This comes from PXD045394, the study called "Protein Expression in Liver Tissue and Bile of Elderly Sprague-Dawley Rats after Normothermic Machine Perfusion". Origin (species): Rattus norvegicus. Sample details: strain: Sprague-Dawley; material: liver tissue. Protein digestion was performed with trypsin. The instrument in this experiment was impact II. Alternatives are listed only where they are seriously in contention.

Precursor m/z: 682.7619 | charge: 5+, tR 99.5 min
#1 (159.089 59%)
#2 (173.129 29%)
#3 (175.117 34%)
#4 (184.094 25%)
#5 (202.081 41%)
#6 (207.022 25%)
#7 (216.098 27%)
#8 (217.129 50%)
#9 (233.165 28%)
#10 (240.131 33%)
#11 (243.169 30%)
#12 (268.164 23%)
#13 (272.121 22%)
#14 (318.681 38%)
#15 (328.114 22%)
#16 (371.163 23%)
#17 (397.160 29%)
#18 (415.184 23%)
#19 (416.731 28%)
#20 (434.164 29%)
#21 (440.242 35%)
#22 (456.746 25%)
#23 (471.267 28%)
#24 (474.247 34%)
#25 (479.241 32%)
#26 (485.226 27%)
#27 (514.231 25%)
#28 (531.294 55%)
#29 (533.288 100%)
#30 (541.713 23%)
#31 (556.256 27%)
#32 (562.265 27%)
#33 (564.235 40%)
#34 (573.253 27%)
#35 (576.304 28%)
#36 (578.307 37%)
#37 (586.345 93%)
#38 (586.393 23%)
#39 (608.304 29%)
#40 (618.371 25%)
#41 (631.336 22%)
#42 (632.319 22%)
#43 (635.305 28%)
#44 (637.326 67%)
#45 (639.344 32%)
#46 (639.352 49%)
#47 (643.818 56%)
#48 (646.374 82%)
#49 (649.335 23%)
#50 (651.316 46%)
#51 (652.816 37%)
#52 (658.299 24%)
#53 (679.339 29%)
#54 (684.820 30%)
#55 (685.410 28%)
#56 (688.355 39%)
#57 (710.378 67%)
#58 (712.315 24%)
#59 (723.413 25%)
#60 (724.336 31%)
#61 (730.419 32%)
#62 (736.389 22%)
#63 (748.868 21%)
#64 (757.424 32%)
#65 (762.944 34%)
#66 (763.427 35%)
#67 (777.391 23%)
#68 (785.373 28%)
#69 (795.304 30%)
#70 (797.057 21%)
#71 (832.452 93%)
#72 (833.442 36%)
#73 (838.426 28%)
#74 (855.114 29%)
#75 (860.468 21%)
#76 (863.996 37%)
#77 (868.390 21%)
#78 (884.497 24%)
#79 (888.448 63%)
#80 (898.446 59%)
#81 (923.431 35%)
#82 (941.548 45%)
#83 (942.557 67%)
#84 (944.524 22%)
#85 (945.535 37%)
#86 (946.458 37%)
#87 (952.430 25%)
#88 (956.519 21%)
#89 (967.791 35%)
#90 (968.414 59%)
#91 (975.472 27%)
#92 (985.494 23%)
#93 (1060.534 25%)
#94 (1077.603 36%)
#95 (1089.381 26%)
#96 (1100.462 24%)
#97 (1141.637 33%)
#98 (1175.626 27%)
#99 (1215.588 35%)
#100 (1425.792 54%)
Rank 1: ASLDRPFTSLESAFYSIVGLNSLGAQVPDVKK
Assignment confidence: very likely
Mods: none
Molecular formula: C154H245N39O48
Calculated mass: 3408.7929 Da
Error: -5.8 ppm
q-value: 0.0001
From protein: Dolichyl-diphosphooligosaccharide--protein glycosyltransferase subunit 2 (Rpn2, P25235)
Measured neutral mass: 3408.773 Da
Annotated peaks: 471.267 [y9²⁺], 479.241 [b9-H2O²⁺], 586.345 [y5], 643.818 [b12-H2O²⁺], 652.816 [b12²⁺], 679.339 [b13-H2O²⁺], 685.410 [y6], 688.355 [b13²⁺], 762.944 [y15²⁺], 884.497 [y8], 888.448 [b8], 941.548 [y9], 944.524 [y18²⁺], 956.519 [y27³⁺], 975.472 [b9], 1141.637 [y11], 1425.792 [y14]